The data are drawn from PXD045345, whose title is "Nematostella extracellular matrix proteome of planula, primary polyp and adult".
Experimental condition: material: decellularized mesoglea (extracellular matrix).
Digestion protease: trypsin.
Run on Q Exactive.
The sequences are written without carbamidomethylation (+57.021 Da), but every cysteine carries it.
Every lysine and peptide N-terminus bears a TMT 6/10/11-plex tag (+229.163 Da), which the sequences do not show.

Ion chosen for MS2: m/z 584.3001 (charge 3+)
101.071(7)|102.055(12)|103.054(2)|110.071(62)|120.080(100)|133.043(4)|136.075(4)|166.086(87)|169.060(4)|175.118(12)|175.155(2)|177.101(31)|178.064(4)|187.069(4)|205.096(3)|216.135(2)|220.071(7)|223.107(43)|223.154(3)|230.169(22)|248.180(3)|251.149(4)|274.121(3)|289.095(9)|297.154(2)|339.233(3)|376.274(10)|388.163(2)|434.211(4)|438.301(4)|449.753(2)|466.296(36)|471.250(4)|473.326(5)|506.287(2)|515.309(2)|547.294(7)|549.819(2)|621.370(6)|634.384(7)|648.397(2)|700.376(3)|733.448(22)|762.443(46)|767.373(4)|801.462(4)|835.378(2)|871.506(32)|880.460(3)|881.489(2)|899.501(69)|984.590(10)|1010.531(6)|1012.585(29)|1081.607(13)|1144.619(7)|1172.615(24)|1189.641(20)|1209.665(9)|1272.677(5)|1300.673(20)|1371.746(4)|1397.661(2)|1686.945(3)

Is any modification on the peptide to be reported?
No, none to report.

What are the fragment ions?
- y1 +F, 166.086
- y2 +G, 223.107
- b2 +HV, 466.296
- b4 +PA, 634.384
- b5 +Q, 762.443
- b6 +H, 899.501
- b7 +I, 1012.585
- b8 +C, 1172.615
- b9 +Q, 1300.673
- b10^2 +V, 700.376
- y2-18, 205.096
- b6-18, 881.489
- a1, 339.233
- a2, 438.301
- a6, 871.506
- a7, 984.590
- a8, 1144.619
- a9, 1272.677
- internal-EG-18, 169.060
- internal-EG, 187.069
- internal-HI-28, 223.154
- internal-HI, 251.149
- internal-IC, 274.121
- internal-CQ, 289.095
- internal-PAQ, 297.154
- internal-CQV, 388.163
- internal-PAQH, 434.211
- internal-PAQHI, 547.294
- imm. Q, 101.071
- imm. E, 102.055
- imm. H, 110.071
- imm. F, 120.080
- imm. C(cam), 133.043
- tag ion, 230.169

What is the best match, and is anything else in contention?
- HVPAQHICQVEGF	near certain

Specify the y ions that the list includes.
y1 and y2.

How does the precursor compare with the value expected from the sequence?
Theoretical m/z 584.3014; mass error -2.2 ppm.